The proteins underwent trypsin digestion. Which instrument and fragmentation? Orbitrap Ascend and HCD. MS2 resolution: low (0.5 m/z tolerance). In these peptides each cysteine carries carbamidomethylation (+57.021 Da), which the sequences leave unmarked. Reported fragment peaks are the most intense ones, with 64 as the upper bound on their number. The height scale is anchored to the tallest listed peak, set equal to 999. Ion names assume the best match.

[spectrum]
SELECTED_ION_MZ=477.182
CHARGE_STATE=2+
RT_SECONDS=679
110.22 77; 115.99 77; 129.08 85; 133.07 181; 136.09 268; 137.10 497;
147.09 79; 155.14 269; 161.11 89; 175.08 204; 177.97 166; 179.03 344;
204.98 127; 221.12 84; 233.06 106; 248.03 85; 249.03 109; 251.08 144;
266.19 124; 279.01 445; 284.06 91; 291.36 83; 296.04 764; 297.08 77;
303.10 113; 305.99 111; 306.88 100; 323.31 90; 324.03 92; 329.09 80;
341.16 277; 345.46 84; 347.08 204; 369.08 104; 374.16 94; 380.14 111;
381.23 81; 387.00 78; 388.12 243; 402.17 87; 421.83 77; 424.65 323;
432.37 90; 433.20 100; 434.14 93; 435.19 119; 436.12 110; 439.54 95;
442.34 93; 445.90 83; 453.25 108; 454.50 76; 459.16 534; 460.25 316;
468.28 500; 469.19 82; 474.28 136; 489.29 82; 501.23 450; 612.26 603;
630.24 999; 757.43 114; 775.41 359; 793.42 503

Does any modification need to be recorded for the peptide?
Yes, modified as follows: a heavy SILAC label on K7.

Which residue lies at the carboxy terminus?
The residue is lysine (K).

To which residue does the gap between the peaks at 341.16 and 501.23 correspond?
The gap amounts to 160.07; the matching residue is cysteine (C) with carbamidomethylation at residue mass 160.03.

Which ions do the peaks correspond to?
* 155.14 = y(1) +K(+8.01)
* 284.06 = y(2) +E
* 341.16 = y(3) +G
* 501.23 = y(4) +C
* 251.08 = y(4)^2
* 630.24 = y(5) +E
* 793.42 = y(6) +Y
* 324.03 = b(2) +CY
* 453.25 = b(3) +E
* 137.10 = y(1)-H2O
* 266.19 = y(2)-H2O
* 435.19 = b(3)-H2O
* 133.07 = a(1)
* 296.04 = a(2)
* 468.28 = p-H2O^2
* 136.09 = imm(Y)

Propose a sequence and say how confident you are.
  CYECGEK(+8.01) - near certain

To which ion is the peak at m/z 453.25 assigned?
m/z 453.25 is identified as b(3), representing the first 3 residues (CYE), charge 1+.

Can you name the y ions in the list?
y1, y2, y3, y4, y5 and y6.